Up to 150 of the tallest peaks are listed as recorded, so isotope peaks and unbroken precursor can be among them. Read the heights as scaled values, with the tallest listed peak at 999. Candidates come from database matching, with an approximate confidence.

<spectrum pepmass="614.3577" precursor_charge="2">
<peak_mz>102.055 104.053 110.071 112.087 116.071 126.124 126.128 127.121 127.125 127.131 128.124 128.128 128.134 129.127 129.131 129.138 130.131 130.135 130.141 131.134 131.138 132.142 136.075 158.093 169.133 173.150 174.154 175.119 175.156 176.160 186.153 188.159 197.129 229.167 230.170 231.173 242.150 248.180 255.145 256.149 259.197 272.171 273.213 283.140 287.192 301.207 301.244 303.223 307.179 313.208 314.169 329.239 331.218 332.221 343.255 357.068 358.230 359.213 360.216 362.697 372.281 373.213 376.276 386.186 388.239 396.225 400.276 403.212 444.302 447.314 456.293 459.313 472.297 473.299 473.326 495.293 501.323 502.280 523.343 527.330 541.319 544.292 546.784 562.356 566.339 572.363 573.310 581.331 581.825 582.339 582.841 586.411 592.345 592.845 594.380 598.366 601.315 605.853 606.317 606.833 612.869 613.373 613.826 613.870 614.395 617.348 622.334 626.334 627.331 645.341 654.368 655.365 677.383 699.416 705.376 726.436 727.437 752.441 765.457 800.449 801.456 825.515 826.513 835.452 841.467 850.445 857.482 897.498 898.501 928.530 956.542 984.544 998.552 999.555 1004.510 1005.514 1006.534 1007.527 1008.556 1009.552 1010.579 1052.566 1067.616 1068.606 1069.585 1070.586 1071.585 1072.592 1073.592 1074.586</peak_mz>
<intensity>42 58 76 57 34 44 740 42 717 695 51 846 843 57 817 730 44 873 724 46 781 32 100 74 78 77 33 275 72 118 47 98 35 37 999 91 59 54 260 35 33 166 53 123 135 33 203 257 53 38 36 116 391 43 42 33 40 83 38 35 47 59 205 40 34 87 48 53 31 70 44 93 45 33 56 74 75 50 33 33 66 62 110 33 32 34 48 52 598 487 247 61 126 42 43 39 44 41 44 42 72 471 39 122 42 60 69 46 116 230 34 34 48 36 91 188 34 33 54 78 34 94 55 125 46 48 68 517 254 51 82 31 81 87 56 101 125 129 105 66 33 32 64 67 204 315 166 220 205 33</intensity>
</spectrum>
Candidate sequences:
* [+229.1629]-TPGQIVMPR [99%]
PTMs: a TMT 6/10/11-plex tag on the N-terminus
Formula: C51[13C]4H95N14[15N]O14S
Calculated monoisotopic mass: 1226.7008 Da
Precursor error: +0.0 ppm
Matched intensity: 58%
Backbone bonds with an ion: 6 of 8
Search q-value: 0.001
Source protein: Inosine triphosphate pyrophosphatase (Itpa, D3ZW55)
Protein positions: 136-144
Precursor neutral mass: 1226.701 Da
Residues whose order the peaks leave open: G3-I5
Peak identities:
y1: 175.119
y2: 272.171
y3: 403.212
y4: 502.280
y7: 800.449
y8: 897.498
b1: 331.218
b5: 726.436
b7: 956.542
y1-NH3: 158.093
y2-NH3: 255.145
y3-NH3: 386.186
a1: 303.223
a2: 400.276
internal PGQ: 283.140
internal PGQI: 396.225
internal PGQIV: 495.293
internal PGQIVM: 626.334
imm. M: 104.053
imm. R-NH3: 112.087
tag ion: 230.170
reporter: 126.124
reporter: 126.128
reporter: 127.121
reporter: 127.125
reporter: 127.131
reporter: 128.124
reporter: 128.128
reporter: 128.134
reporter: 129.127
reporter: 129.131
reporter: 129.138
reporter: 130.131
reporter: 130.135
reporter: 130.141
reporter: 131.134
reporter: 131.138
reporter iso1: 132.142
tag ion iso1: 231.173
y2-NH3 iso1: 256.149
b1 iso1: 332.221
b5 iso1: 727.437
y7 iso1: 801.456
y8 iso1: 898.501

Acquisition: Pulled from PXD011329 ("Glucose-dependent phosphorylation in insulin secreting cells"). The biological source of the sample is Rattus norvegicus. Experimental condition: strain: INS-1E; material: cell lysate; medium: Krebs-Ringer bicarbonate HEPES buffer; multiplexed conditions: high glucose 16.7 mM and low glucose 2.5 mM at 5, 30 and 60 min. Peptides were produced with trypsin as the protease. For these measurements the instrument was LTQ Orbitrap Elite.